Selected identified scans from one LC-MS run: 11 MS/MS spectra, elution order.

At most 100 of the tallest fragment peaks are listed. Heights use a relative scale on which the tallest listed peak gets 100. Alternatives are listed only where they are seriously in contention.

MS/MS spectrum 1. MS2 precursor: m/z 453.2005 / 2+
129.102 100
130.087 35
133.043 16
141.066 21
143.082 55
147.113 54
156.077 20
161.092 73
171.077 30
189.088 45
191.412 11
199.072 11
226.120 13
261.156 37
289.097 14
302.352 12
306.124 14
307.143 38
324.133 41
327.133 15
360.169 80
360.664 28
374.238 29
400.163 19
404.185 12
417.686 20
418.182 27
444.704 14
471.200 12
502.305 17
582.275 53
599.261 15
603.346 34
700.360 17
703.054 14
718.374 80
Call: ADHFQC[Carbamidomethyl]K
Conf.: 99%
Precursor neutral mass: 904.386 Da
Stretches of unproven order: none
Fragment matches: 147.113 y1, 307.143 y2, 582.275 y4, 360.169 y5++, 417.686 y6++, 324.133 b3, 471.200 b4, 599.261 b5, 129.102 y1-H2O, 130.087 y1-NH3, 418.182 y3-NH3, 306.124 b3-H2O, 400.163 internal-DHF, 133.043 imm(C(cam))

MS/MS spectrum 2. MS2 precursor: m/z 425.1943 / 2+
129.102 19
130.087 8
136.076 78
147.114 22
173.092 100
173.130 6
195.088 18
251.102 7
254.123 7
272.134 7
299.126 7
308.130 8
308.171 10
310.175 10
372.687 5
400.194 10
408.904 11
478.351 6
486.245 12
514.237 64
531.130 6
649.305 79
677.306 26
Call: RDQNYPG
Conf.: 90%
Precursor neutral mass: 848.374 Da
Stretches of unproven order: R1-D2, P6-G7
Fragment matches: 173.092 y2, 272.134 b2, 400.194 b3, 514.237 b4, 677.306 b5, 254.123 b2-H2O, 486.245 a4, 649.305 a5, 136.076 imm(Y)

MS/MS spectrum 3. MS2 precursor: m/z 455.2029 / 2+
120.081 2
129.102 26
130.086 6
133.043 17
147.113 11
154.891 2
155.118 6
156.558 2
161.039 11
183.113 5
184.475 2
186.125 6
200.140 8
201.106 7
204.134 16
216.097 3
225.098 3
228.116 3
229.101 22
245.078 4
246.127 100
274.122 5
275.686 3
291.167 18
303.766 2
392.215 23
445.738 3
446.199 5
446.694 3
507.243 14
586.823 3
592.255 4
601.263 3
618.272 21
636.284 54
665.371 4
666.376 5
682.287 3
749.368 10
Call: C[Carbamidomethyl]IEDTSGK
Conf.: 99%
Precursor neutral mass: 908.391 Da
Stretches of unproven order: none
Fragment matches: 147.113 y1, 204.134 y2, 291.167 y3, 392.215 y4, 507.243 y5, 636.284 y6, 749.368 y7, 274.122 b2, 129.102 y1-H2O, 130.086 y1-NH3, 186.125 y2-H2O, 618.272 y6-H2O, 133.043 a1, 246.127 a2, 446.199 precursor-H2O++, 446.694 precursor-NH3++, 245.078 internal-ED

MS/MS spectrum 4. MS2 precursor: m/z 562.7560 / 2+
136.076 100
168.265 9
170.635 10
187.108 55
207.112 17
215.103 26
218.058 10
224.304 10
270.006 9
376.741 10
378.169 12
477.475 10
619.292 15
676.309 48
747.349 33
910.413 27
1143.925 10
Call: DVYAGPC[Carbamidomethyl]SQK
Conf.: 90%
Precursor neutral mass: 1123.497 Da
Stretches of unproven order: D1-V2, P6-K10
Fragment matches: 619.292 y5, 676.309 y6, 747.349 y7, 910.413 y8, 215.103 b2, 378.169 b3, 187.108 a2, 136.076 imm(Y)

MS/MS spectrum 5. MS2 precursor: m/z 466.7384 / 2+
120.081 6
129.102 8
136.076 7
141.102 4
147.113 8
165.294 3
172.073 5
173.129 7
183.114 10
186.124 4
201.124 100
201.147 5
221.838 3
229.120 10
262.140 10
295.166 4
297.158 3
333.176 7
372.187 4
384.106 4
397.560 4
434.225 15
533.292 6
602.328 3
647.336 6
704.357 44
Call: DLGNVTADK
Conf.: 99%
Precursor neutral mass: 931.462 Da
Stretches of unproven order: D1-L2
Fragment matches: 147.113 y1, 262.140 y2, 333.176 y3, 434.225 y4, 533.292 y5, 647.336 y6, 704.357 y7, 229.120 b2, 129.102 y1-H2O, 201.124 a2, 172.073 internal-GN, 372.187 internal-GNVT

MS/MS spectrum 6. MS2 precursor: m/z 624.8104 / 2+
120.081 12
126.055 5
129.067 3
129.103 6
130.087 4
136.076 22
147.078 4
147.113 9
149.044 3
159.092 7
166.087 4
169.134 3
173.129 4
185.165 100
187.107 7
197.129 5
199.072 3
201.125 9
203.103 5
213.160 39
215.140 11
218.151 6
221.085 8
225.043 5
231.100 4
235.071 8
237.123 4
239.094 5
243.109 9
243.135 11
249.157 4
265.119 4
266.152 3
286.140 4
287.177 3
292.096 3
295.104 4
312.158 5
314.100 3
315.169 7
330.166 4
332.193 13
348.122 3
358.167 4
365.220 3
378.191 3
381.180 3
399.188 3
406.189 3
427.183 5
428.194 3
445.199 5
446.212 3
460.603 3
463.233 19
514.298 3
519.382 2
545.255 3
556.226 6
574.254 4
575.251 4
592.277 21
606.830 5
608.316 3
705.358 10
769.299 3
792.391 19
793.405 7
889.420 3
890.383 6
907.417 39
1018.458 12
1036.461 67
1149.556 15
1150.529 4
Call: VLEDSLEMNAK
Conf.: 99%
Precursor neutral mass: 1247.606 Da
Stretches of unproven order: none
Fragment matches: 147.113 y1, 218.151 y2, 332.193 y3, 463.233 y4, 592.277 y5, 705.358 y6, 792.391 y7, 907.417 y8, 1036.461 y9, 1149.556 y10, 213.160 b2, 129.103 y1-H2O, 130.087 y1-NH3, 201.125 y2-NH3, 315.169 y3-NH3, 446.212 y4-NH3, 575.251 y5-NH3, 890.383 y8-NH3, 1018.458 y9-H2O, 185.165 a2, 215.140 internal-LE-CO, 243.135 internal-LE, 312.158 internal-SLE-H2O, 330.166 internal-SLE

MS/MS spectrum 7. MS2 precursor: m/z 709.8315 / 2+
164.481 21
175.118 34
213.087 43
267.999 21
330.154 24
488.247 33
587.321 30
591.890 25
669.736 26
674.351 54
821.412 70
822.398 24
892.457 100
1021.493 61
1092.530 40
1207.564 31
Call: GGPDAEAFSVSPER
Conf.: 99%
Precursor neutral mass: 1417.648 Da
Stretches of unproven order: G1-P3, S11-E13
Fragment matches: 175.118 y1, 488.247 y4, 587.321 y5, 674.351 y6, 821.412 y7, 892.457 y8, 1021.493 y9, 1092.530 y10, 1207.564 y11, 213.087 internal-PD

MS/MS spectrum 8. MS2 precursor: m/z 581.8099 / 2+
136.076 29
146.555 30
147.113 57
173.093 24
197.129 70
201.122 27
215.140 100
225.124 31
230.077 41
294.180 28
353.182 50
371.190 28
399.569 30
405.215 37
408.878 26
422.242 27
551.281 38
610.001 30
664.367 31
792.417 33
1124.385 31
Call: ELQQLEQFK
Conf.: 99%
Precursor neutral mass: 1161.605 Da
Stretches of unproven order: E1-Q3
Fragment matches: 147.113 y1, 294.180 y2, 422.242 y3, 551.281 y4, 664.367 y5, 792.417 y6, 371.190 b3, 405.215 y3-NH3, 225.124 b2-H2O, 353.182 b3-H2O, 215.140 a2

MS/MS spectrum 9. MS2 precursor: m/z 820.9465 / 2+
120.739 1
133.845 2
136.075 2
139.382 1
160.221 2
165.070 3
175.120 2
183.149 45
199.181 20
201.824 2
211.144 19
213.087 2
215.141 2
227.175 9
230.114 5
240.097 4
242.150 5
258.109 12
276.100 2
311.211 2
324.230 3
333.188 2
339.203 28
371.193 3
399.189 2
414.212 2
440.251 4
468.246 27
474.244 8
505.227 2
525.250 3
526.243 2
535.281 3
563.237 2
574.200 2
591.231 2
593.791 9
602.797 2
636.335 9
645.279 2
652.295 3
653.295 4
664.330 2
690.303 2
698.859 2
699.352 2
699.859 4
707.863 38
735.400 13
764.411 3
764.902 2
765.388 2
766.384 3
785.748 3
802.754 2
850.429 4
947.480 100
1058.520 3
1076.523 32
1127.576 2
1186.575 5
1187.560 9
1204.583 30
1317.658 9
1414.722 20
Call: IIPIQEPDVTTTASR
Conf.: 99%
Precursor neutral mass: 1639.878 Da
Stretches of unproven order: A13-S14
Fragment matches: 175.120 y1, 333.188 y3, 535.281 y5, 636.335 y6, 735.400 y7, 850.429 y8, 947.480 y9, 474.244 y9++, 1076.523 y10, 1204.583 y11, 602.797 y11++, 1317.658 y12, 1414.722 y13, 707.863 y13++, 764.411 y14++, 227.175 b2, 324.230 b3, 1058.520 y10-H2O, 1186.575 y11-H2O, 1187.560 y11-NH3, 593.791 y11-H2O++, 698.859 y13-H2O++, 699.352 y13-NH3++, 199.181 a2, 183.149 internal-IP-CO, 211.144 internal-IP, 213.087 internal-PD, 230.114 internal-QE-CO, 240.097 internal-QE-H2O, 242.150 internal-IQ, 258.109 internal-QE, 339.203 internal-PIQ, 371.193 internal-IQE, 468.246 internal-PIQE

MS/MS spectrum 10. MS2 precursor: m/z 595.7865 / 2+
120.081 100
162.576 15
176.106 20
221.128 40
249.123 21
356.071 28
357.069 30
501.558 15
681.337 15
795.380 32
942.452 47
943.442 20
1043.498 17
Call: FTFNDMFIR
Conf.: 99%
Precursor neutral mass: 1189.558 Da
Stretches of unproven order: D5-R9
Fragment matches: 681.337 y5, 795.380 y6, 942.452 y7, 1043.498 y8, 249.123 b2, 221.128 a2, 120.081 imm(F)

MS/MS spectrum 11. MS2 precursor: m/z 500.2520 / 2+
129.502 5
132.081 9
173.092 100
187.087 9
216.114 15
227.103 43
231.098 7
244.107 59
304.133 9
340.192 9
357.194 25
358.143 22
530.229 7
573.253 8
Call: GWLLPEMPG
Conf.: 99%
Precursor neutral mass: 998.489 Da
Stretches of unproven order: G1-W2, P5-E6, P8-G9
Fragment matches: 173.092 y2, 304.133 y3, 530.229 y5, 244.107 b2, 357.194 b3, 216.114 a2, 227.103 internal-PE, 358.143 internal-PEM

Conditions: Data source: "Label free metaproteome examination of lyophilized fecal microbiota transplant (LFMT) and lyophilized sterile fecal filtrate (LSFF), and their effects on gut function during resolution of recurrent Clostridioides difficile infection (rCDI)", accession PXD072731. The biological material was derived from Homo sapiens. Metaproteomics of stool from recurrent Clostridioides difficile infection patients treated with lyophilized fecal microbiota transplant (LFMT) or lyophilized sterile fecal filtrate (LSFF), at baseline and 24 weeks after treatment. The investigational products themselves were also compared, split into soluble and insoluble fractions. The runs here appear to be the investigational product fractions. The sample was digested using trypsin. Spectra were recorded on Orbitrap Exploris 480 using HCD fragmentation.